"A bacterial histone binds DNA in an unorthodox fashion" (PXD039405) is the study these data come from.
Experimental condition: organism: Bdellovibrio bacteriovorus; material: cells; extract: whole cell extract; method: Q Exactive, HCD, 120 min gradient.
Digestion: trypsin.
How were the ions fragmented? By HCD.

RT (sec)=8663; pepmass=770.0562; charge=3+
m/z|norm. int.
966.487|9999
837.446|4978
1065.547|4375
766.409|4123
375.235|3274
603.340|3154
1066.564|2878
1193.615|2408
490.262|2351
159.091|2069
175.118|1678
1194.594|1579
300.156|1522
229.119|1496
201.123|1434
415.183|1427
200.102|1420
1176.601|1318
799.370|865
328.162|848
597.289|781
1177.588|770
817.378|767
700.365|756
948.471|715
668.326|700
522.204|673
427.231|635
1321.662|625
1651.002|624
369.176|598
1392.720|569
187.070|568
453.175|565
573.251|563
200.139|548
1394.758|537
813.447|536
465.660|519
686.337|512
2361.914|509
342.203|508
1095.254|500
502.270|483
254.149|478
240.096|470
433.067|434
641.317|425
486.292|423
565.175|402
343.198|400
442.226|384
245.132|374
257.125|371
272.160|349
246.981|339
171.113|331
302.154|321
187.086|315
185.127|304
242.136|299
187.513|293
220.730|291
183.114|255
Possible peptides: {"ADLDASLMVAQQVEAYLDTVR": "very high"}
Mods: none; Chemical formula: C99H162N26O35S; Mass error: +2.2 ppm; Share of listed intensity explained: 72%; Bond coverage: 17 of 20; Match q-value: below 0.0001; From protein: MCP methyl chemotaxis protein (mcp, Q6MKA4); Protein positions: 59-79; Organism: Bdellovibrio bacteriovorus; Observed mass: 2307.147 Da; Residues the ladder does not order: A1-D2, A5-S6, T19-V20
Labelled peaks:
- VA internal, 171.113
- y1, 175.118
- SL-H2O internal, 183.114
- b2, 187.070
- AQ internal, 200.102
- SL internal, 201.123
- DL internal, 229.119
- LM internal, 245.132
- QQ internal, 257.125
- a3, 272.160
- b3, 300.156
- MVA internal, 302.154
- AQQ internal, 328.162
- y3, 375.235
- b4, 415.183
- VAQQ internal, 427.231
- y4, 490.262
- b6, 573.251
- y5, 603.340
- b7-H2O, 668.326
- b7, 686.337
- y6, 766.409
- b8-H2O, 799.370
- b8, 817.378
- y7, 837.446
- y8-H2O, 948.471
- y8, 966.487
- y9, 1065.547
- y10-NH3, 1176.601
- y10, 1193.615
- y11, 1321.662
- y12, 1392.720